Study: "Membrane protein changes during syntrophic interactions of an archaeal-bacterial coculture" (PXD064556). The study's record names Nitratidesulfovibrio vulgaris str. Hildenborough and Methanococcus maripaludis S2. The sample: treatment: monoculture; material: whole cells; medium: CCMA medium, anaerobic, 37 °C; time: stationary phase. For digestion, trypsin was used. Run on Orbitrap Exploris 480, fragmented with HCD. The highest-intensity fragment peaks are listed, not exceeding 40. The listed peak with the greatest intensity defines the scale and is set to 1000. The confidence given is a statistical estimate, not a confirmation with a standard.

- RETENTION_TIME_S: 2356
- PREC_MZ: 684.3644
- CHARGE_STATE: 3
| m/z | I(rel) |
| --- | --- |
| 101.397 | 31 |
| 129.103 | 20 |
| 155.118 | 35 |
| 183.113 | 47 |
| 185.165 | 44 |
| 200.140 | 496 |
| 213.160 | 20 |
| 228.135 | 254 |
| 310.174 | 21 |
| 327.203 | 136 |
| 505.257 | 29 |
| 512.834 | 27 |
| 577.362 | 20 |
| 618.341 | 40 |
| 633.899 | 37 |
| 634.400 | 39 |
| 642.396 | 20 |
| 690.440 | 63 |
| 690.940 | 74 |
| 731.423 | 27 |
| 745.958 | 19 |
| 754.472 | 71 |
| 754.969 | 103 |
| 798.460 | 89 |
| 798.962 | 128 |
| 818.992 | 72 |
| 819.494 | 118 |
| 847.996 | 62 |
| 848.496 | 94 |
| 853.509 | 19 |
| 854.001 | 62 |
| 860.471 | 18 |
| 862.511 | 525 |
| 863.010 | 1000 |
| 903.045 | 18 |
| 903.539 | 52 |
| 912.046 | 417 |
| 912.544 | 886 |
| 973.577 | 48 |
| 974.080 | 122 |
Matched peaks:
ion	m/z
y4+	505.257
y5+ +I	618.341
y6+ +L	731.423
y7+ +E	860.471
b2+ +VI	213.160
a2+	185.165
Top hit: VIGYKEMGLEAELIQMAR
Probability correct: 0.90
PTMs: none; Monoisotopic mass: 2050.0591 Da; Precursor error: +6.0 ppm; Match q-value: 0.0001; Protein: Pyridoxal 5'-phosphate synthase subunit PdxS (pdxS, Q6M115); Taxon: Methanococcus maripaludis; Stretches of unproven order: V1-I2, G3-A11, Q15-R18